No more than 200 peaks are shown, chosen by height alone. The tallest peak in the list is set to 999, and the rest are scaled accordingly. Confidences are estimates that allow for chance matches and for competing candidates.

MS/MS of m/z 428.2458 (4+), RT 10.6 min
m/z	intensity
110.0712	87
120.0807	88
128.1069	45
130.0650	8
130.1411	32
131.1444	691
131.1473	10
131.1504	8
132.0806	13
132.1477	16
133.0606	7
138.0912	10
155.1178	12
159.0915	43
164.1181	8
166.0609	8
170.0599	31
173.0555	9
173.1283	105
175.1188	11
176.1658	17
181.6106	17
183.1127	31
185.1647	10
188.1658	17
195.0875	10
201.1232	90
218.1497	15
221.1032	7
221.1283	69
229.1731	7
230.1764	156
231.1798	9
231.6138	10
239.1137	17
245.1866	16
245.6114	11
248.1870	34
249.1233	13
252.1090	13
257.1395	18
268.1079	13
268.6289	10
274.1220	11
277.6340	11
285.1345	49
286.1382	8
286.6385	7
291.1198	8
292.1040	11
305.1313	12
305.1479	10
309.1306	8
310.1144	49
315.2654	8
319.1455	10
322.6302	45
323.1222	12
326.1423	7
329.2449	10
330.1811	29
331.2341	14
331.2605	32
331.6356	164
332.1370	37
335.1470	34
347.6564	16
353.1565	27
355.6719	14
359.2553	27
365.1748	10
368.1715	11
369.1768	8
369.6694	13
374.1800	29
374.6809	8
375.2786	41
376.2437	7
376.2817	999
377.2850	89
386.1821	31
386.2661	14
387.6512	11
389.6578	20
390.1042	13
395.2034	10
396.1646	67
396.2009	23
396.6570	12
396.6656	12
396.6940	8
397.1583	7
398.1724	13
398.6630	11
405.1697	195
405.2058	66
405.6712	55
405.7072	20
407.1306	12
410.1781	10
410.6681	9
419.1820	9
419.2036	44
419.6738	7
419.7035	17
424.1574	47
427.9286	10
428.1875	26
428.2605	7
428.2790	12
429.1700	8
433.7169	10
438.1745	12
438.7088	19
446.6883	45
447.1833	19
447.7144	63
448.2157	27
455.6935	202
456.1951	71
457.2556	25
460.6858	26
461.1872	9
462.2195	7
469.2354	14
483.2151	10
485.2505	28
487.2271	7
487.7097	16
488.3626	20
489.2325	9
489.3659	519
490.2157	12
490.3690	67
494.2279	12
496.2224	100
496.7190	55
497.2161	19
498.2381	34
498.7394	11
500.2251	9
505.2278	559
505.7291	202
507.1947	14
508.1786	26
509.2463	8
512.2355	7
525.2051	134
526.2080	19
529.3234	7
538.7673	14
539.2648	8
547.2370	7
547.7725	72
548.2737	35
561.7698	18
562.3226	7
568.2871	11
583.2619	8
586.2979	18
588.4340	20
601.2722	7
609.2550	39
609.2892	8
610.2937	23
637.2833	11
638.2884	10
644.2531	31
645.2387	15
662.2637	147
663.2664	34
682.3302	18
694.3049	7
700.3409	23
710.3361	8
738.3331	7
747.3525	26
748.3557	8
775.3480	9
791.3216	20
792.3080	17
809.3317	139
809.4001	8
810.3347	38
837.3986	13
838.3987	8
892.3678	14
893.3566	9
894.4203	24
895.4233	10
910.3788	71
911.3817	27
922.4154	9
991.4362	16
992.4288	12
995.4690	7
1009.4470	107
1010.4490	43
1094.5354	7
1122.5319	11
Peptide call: VTFHTNHGDIVIK[TMT6plex]
ID confidence: 99%
Modified residues: a TMT 6/10/11-plex tag on K13
Formula: C75[13C]4H125N20[15N]O21
Calculated monoisotopic mass: 1708.9463 Da
Cleavages seen: 9 of 12
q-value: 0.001
Source protein: Peptidyl-prolyl cis-trans isomerase B (ppiB, P23869)
Location: 2-14
Identified fragments: reporter = 131.1444 | b9++ = 505.2278 | b9++ M+1 = 505.7291 | b9 = 1009.4470 | a2 = 173.1283 | b9-H2O++ = 496.2224 | b2 = 201.1232 | Imm-F = 120.0807 | Imm-H = 110.0712 | internal TF-CO = 221.1283 | b8++ = 447.7144 | internal HGD = 310.1144 | internal FH = 285.1345 | internal NHGD = 424.1574 | b7++ = 419.2036 | b9 M+1 = 1010.4490 | internal HTN-H2O = 335.1470 | reporter = 130.1411 | internal TFH = 386.1821 | b2-H2O = 183.1127 | b3-H2O = 330.1811 | b4 = 485.2505 | internal HTN = 353.1565 | b8++ M+1 = 448.2157 | a4 = 457.2556 | b8 = 894.4203 | b6 = 700.3409 | y3 = 588.4340 | b8-H2O++ = 438.7088 | internal FH-CO = 257.1395 | b5 = 586.2979 | b10++ = 561.7698 | b6-H2O = 682.3302 | b7++ M+1 = 419.7035 | internal HT = 239.1137 | y2++ = 245.1866 | b9-H2O = 991.4362 | internal NH = 252.1090 | b7 = 837.3986 | internal TF = 249.1233 | internal HTNH = 490.2157 | internal TFH-H2O = 368.1715 | b5-H2O = 568.2871 | b10 = 1122.5319 | reporter = 131.1473 | b8 M+1 = 895.4233 | internal HG = 195.0875 | internal TNHG = 410.1781 | internal FHTN = 500.2251 | internal GD = 173.0555 | b7 M+1 = 838.3987 | a7 = 809.4001 | reporter = 131.1504 | internal GDI = 286.1382 | internal NHG = 309.1306 | a10 = 1094.5354 | internal TFHT = 487.2271 | internal HT-H2O = 221.1032

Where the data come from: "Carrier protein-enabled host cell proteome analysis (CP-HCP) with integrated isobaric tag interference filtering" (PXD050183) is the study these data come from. The sample originates from Escherichia coli. Sample details: strain: DH5-alpha; material: cell lysate digest; medium: LB broth. The peptides result from digestion with trypsin. Acquired on Orbitrap Fusion with HCD.